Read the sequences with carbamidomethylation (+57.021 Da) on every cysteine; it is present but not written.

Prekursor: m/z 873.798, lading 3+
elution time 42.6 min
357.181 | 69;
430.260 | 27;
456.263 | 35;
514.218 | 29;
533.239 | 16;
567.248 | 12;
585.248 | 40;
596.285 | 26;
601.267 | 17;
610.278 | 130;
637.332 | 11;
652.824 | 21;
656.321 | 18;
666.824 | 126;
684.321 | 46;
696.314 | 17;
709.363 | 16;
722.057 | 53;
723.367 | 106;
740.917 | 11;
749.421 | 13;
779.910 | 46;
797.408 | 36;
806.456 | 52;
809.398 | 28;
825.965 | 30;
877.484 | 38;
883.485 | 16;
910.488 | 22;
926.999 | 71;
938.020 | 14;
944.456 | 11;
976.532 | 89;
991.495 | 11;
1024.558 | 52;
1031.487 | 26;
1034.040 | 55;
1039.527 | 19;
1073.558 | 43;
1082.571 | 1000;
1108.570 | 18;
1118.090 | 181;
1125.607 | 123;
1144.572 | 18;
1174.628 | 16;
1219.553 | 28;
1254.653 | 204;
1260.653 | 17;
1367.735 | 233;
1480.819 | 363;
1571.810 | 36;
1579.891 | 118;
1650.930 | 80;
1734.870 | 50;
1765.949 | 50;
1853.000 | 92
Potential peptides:
1. VGDLAPDVSDAVLLETFAGRYPSVK (0.99)
Modified residues: none; Intensity explained: 74%; Cleavages seen: 18 of 24; Specificity: one end was not made by the enzyme
Matched peaks: 749.42 y6, 806.46 y7 +G, 877.48 y8 +A, 1024.56 y9 +F, 1125.61 y10 +T, 1254.65 y11 +E, 1367.74 y12 +L, 1480.82 y13 +L, 740.92 y13++, 1579.89 y14 +V, 1650.93 y15 +A, 825.97 y15++, 1765.95 y16 +D, 883.49 y16++, 1853.00 y17 +S, 927.00 y17++, 976.53 y18++ +V, 1034.04 y19++ +D, 1082.57 y20++ +P, 1118.09 y21++ +A, 1174.63 y22++ +L, 1260.65 y24++ +GD, 1108.57 y10-NH3, 1073.56 y20-H2O++, 357.18 int(GDLA), 514.22 int(PDVSD)

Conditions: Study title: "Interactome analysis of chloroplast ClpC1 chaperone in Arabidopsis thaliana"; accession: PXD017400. Species of origin: Arabidopsis thaliana. The proteins underwent trypsin digestion. Mass spectrometer: Q Exactive.